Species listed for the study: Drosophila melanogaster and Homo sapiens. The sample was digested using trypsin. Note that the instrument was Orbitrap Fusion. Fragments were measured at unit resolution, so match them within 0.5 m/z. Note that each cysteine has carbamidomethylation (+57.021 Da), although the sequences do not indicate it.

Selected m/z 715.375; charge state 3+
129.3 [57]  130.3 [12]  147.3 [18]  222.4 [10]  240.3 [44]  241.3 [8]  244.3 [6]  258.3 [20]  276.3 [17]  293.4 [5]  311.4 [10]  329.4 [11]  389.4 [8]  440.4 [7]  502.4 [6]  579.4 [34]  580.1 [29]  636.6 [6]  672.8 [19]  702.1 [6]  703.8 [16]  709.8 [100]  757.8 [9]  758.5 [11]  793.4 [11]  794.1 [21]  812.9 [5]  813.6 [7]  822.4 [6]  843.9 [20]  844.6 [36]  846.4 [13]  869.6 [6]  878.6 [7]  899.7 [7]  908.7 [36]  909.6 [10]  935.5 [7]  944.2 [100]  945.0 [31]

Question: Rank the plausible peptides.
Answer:
#1 EKAETALEDQRLEEIIEK (secure)

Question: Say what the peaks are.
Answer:
709.8: parent-H2O+++
944.2: y16++
129.3: y1-H2O
240.3: b2-H2O
908.7: y15++
579.4: y9++
258.3: b2
843.9: y14++
672.8: y17+++
147.3: y1
276.3: y2
329.4: b3
793.4: y13++
311.4: b3-H2O
757.8: b13++
389.4: y3
878.6: b15++
899.7: y15-H2O++
440.4: b4-H2O
869.6: b15-H2O++
636.6: b11++
822.4: b14++
502.4: y4

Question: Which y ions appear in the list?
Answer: y1, y2, y3, y4, y9, y13, y14, y15, y16 and y17.